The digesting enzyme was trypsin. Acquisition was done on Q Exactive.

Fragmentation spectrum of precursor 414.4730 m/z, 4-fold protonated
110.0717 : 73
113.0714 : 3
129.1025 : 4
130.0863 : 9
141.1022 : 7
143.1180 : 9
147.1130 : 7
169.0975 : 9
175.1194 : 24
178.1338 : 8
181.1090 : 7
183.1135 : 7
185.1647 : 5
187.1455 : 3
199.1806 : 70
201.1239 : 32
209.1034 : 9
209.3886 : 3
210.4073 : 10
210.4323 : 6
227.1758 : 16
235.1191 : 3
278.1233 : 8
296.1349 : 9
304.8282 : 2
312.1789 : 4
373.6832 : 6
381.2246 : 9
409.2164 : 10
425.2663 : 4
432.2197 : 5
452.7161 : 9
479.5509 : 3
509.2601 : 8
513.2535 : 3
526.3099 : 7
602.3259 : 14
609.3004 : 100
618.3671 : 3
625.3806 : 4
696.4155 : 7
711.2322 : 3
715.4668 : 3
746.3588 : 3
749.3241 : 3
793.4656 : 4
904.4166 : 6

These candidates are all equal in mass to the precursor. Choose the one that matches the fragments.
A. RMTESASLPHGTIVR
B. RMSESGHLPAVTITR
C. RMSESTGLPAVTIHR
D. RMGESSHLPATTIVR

C; RMSESTGLPAVTIHR. Count the b and y ions that match: 1 for A, 2 for B, 9 for C and 1 for D.

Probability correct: 99%
Ions assigned: imm H = 110.0717, y1 = 175.1194, b5++ = 296.1349, y2 = 312.1789, y3 = 425.2663, y4 = 526.3099, y5 = 625.3806, y6 = 696.4155, b7 = 749.3241, y7 = 793.4656